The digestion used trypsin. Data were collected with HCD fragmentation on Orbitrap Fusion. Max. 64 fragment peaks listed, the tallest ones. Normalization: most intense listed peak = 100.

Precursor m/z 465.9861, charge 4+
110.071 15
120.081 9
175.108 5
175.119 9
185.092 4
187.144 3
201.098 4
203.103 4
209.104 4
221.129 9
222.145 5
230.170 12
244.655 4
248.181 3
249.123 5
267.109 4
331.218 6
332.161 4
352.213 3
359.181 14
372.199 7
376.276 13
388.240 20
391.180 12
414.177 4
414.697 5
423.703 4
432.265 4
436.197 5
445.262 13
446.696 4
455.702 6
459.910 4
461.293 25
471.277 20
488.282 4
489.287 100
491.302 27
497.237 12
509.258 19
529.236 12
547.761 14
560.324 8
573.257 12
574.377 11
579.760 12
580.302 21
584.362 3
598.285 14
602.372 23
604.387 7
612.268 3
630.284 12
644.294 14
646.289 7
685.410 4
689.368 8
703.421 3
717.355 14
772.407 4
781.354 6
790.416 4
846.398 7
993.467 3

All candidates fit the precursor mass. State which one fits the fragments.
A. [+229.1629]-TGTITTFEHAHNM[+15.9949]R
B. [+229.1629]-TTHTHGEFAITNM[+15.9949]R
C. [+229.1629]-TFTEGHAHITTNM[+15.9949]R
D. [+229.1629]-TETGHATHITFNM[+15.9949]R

The answer is A. Totals of matched b and y ions: 15 for A, 4 for B, 3 for C and 3 for D.

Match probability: 99%
Fragment annotation: 110.07 is imm H, 120.08 is imm F, 175.11 is internal TT-CO, 175.12 is y1, 185.09 is internal TT-H2O, 203.10 is internal TT, 209.10 is internal HA, 221.13 is internal TF-CO, 230.17 is whole tag, 249.12 is internal TF, 267.11 is internal EH, 331.22 is b1, 359.18 is y6-CH4SO++, 372.20 is y3-CH4SO, 388.24 is b2, 391.18 is y6++, 414.18 is internal FEH, 423.70 is y7-CH4SO++, 436.20 is y3, 446.70 is y7-H2O++, 455.70 is y7++, 461.29 is a3, 471.28 is b3-H2O, 489.29 is b3, 497.24 is y8-CH4SO++, 509.26 is y4-CH4SO, 529.24 is y8++, 547.76 is y9-CH4SO++, 573.26 is y4, 574.38 is a4, 579.76 is y9++, 584.36 is b4-H2O, 598.29 is y10-CH4SO++, 602.37 is b4, 630.28 is y10++, 644.29 is y5, 685.41 is b5-H2O, 703.42 is b5, 717.36 is y6-CH4SO, 781.35 is y6, 846.40 is y7-CH4SO, 993.47 is y8-CH4SO